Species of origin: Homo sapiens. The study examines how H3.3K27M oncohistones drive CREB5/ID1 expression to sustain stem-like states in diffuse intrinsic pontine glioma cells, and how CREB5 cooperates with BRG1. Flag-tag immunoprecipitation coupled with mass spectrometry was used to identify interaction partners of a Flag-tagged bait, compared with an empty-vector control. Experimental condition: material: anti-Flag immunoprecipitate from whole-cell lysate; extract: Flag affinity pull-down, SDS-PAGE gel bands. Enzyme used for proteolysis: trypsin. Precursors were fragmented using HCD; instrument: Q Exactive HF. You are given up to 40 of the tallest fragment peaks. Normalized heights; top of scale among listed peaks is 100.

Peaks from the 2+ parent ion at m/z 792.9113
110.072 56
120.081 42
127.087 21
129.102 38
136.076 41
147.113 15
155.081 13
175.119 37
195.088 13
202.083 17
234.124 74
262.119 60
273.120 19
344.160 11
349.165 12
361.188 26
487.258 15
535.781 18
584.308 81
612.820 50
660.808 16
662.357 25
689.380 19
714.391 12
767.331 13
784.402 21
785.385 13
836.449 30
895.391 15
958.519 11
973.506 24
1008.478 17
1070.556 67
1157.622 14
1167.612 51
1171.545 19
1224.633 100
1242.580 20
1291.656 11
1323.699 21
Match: NFVGPPHFQVIC[Propionamide]R
Certainty: 90%
Chemical formula: C73H109N21O17S | Theoretical neutral mass: 1583.8031 Da | Precursor error: +3.1 ppm | Bonds covered: 9 of 12 | Species: Homo sapiens
Peaks accounted for:
mz,ion
175.119,y1
349.165,y2
689.380,y5
836.449,y6
973.506,y7
487.258,y7++
1070.556,y8
535.781,y8++
1167.612,y9
584.308,y9++
1224.633,y10
612.820,y10++
1323.699,y11
662.357,y11++
262.119,b2
361.188,b3
344.160,b3-NH3
234.124,a2
784.402,prec-NH3++
127.087,internal GP-CO
155.081,internal GP
110.072,immonium H
120.081,immonium F